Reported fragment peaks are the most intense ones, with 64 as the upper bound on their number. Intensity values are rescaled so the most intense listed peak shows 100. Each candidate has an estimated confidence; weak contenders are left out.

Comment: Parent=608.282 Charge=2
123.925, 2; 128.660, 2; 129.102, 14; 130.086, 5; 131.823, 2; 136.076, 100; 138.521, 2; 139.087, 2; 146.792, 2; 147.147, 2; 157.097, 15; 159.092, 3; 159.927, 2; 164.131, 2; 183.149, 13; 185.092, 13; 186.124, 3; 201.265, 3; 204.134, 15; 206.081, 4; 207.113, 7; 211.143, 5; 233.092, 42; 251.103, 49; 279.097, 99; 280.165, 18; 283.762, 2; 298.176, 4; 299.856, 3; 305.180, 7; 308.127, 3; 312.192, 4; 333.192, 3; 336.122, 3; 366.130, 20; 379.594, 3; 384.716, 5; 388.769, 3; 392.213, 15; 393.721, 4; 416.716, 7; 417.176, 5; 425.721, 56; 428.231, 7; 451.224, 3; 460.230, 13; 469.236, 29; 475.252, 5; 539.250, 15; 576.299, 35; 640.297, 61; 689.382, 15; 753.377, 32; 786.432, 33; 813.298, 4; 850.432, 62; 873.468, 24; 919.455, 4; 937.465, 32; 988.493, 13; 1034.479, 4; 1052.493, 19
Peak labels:
y2	204.13
y3	305.18
y4	392.21
y5	539.25
y6	640.30
y7	753.38
y8	850.43
y8^2+	425.72
y9	937.47
y9^2+	469.24
y10	1052.49
b2	279.10
b3	366.13
y1-H2O	129.10
y1-NH3	130.09
y2-H2O	186.12
y5-CH4SO	475.25
y6-CH4SO	576.30
y7-CH4SO	689.38
y8-CH4SO	786.43
y8-CH4SO^2+	393.72
y8-H2O^2+	416.72
y9-CH4SO	873.47
y9-H2O	919.46
y9-H2O^2+	460.23
y10-CH4SO	988.49
y10-H2O	1034.48
a2	251.10
internal-SP-CO	157.10
internal-PL-CO	183.15
internal-SP	185.09
internal-PL	211.14
internal-SPL-H2O	280.17
internal-SPL	298.18
internal-PLT	312.19
internal-TM(ox)S	336.12
imm. Y	136.08
Candidates:
#1 YDSPLTM(ox)STGK | secure
Modified residues: oxidation on M7
Explained intensity: 88%
Backbone bonds with an ion: 9 of 10
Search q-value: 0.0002
Species: Candidatus Thiodictyon
Measured neutral mass: 1214.549 Da

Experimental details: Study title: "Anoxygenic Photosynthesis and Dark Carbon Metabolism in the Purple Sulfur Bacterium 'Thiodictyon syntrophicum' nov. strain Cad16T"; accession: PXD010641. Sample source (organism): Candidatus Thiodictyon syntrophicum str. Cad16. The protease used was trypsin. Acquired on Q Exactive with HCD.